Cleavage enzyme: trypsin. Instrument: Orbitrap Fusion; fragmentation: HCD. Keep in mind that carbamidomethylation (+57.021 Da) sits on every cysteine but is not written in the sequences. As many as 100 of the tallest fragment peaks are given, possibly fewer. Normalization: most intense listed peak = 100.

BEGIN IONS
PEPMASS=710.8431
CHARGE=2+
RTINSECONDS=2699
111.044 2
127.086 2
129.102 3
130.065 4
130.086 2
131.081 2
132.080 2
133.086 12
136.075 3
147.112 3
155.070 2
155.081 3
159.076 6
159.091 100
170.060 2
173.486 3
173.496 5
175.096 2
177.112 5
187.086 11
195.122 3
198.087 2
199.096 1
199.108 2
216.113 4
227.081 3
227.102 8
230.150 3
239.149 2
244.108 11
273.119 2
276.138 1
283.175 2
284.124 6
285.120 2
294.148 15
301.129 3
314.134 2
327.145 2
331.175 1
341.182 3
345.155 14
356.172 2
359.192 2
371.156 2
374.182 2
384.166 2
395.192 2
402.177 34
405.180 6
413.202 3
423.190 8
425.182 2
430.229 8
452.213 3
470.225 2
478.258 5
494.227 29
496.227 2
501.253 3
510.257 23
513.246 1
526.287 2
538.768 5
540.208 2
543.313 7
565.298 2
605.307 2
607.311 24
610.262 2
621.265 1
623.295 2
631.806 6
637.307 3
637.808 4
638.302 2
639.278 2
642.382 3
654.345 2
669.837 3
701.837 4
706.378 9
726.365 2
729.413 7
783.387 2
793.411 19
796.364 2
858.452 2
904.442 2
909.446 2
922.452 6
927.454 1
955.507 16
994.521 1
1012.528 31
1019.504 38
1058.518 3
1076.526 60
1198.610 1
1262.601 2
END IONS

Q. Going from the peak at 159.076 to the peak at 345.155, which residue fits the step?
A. The spacing comes out at 186.079. That corresponds to tryptophan (W), residue mass 186.079.

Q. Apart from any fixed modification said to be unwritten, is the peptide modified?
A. Yes. The peptide carries the following: oxidation on M12.

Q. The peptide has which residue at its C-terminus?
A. Lysine, written K.

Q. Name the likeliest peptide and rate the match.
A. TGWGPESVIAEM[+15.9949]K
Match confidence: 99%

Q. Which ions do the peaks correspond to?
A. int(GP-CO) = 127.086, y1-H2O = 129.102, y1-NH3 = 130.086, a2 = 131.081, y1 = 147.112, int(GP) = 155.081, b2 = 159.076, imm. W = 159.091, int(PE-CO) = 199.108, int(GW-CO) = 216.113, int(PE) = 227.102, y2-CH4SO = 230.150, int(GW) = 244.108, y2-H2O = 276.138, int(GPE) = 284.124, y2 = 294.148, int(GWG) = 301.129, int(PES) = 314.134, b3-H2O = 327.145, b3 = 345.155, y3-CH4SO = 359.192, int(GPES) = 371.156, a4 = 374.182, b4-H2O = 384.166, b4 = 402.177, y3-H2O = 405.180, int(PESV) = 413.202, y3 = 423.190, y4-CH4SO = 430.229, y9-CH4SO++ = 478.258, y4 = 494.227, y9-H2O++ = 501.253, y9++ = 510.257, int(PESVI) = 526.287, y10++ = 538.768, y5-CH4SO = 543.313, y5 = 607.311, b6-H2O = 610.262, y11-NH3++ = 623.295, y11++ = 631.806, y6-CH4SO = 642.382, precursor-H2O++ = 701.837, y6 = 706.378, y7-CH4SO = 729.413, y7 = 793.411, b8-H2O = 796.364, y8-CH4SO = 858.452, y8-H2O = 904.442, b9-H2O = 909.446, y8 = 922.452, b9 = 927.454, y9-CH4SO = 955.507, y10-CH4SO = 1012.528, y9 = 1019.504, y10-H2O = 1058.518, y10 = 1076.526, y11-CH4SO = 1198.610, y11 = 1262.601

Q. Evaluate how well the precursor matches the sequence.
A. Computed m/z 710.8425, giving +0.9 ppm error.

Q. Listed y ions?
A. y1, y2, y3, y4, y5, y6, y7, y8, y9, y10 and y11.